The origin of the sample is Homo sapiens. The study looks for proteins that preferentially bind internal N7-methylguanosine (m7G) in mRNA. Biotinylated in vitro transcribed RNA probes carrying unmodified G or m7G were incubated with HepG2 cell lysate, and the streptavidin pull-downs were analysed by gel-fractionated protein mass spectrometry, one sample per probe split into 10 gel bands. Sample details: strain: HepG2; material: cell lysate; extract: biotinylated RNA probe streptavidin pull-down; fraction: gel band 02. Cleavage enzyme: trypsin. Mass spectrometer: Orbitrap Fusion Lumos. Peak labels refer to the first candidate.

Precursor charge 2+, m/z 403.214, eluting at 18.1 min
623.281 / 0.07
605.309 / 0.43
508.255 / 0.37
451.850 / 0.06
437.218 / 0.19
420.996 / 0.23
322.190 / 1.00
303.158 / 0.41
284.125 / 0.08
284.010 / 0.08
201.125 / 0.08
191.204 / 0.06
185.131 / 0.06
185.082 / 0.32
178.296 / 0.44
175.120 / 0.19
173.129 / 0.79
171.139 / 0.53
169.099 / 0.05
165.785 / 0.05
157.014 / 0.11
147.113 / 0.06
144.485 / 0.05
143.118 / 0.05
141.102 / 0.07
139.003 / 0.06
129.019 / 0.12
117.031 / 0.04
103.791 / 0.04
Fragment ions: 175.120 -> y(1) +R | 322.190 -> y(2) +F | 437.218 -> y(3) +D | 508.255 -> y(4) +A | 605.309 -> y(5) +P | 303.158 -> y(5)^2 | 201.125 -> b(2) +SL | 173.129 -> a(2) | 141.102 -> internal PA-CO | 169.099 -> internal PA | 284.125 -> internal PAD
What it could be: {"SLPADFR": "near certain"}
Elemental formula: C36H56N10O11
Theoretical neutral mass: 804.4130 Da
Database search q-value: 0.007
Protein: Endoribonuclease Dicer (DICER1, Q9UPY3)
Protein positions: 1084-1090
Organism: Homo sapiens
Measured neutral mass: 804.413 Da